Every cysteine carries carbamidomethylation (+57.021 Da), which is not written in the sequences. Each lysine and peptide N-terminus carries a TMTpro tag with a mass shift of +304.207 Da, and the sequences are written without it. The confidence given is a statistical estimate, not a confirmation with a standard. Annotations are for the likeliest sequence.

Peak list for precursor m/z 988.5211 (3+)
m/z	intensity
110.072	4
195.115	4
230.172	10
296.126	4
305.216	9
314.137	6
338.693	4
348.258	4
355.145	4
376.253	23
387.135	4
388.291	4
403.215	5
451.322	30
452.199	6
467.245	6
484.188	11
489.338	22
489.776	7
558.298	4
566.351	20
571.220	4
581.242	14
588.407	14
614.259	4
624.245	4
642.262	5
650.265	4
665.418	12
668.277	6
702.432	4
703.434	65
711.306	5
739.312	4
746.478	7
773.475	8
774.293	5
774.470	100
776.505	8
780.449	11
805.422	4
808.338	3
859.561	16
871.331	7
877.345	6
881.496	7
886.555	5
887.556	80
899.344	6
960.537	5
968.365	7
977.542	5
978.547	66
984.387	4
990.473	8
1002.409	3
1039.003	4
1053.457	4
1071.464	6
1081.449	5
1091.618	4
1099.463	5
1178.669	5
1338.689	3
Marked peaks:
| m/z | ion |
|---|---|
| 451.322 | y1+ +K |
| 566.351 | y2+ +D |
| 665.418 | y3+ +V |
| 780.449 | y4+ +D |
| 881.496 | y5+ +T |
| 978.547 | y6+ +P |
| 489.776 | y6++ |
| 1178.669 | y8+ +SL |
| 1338.689 | y9+ +C |
| 990.473 | y15++ |
| 1039.003 | y16++ +P |
| 376.253 | b1+ +A |
| 489.338 | b2+ +I |
| 588.407 | b3+ +V |
| 703.434 | b4+ +D |
| 774.470 | b5+ +A |
| 887.556 | b6+ +L |
| 960.537 | y6-H2O+ |
| 348.258 | a1+ |
| 746.478 | a5+ |
| 859.561 | a6+ |
| 195.115 | int(PP) |
| 296.126 | int(PTD-H2O) |
| 314.137 | int(PTD) |
| 355.145 | int(PPC) |
| 387.135 | int(PCE) |
| 452.199 | int(PPPC) |
| 484.188 | int(PPCE) |
| 571.220 | int(PPCES) |
| 581.242 | int(PPPCE) |
| 642.262 | int(PPCESA) |
| 668.277 | int(PPPCES) |
| 305.216 | whole tag |
Candidate peptides:
  AIVDALPPPCESACSLPTDVDK | almost certain
Molecular formula: C116[13C]14H213N27[15N]4O42S2
Calculated monoisotopic mass: 2962.5277 Da
Error: +4.6 ppm
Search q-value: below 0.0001
Protein: Inorganic pyrophosphatase (Ppa1, Q9D819)
Position in protein: 261-282
Measured neutral mass: 2962.541 Da
Residues the ladder does not order: P8-A13, S15-L16

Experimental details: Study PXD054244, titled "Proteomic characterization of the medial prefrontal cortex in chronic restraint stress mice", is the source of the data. Sample from Mus musculus. Recorded for this sample: material: medial prefrontal cortex. The digest was prepared with trypsin. Tandem mass spectra were obtained on Orbitrap Fusion Lumos.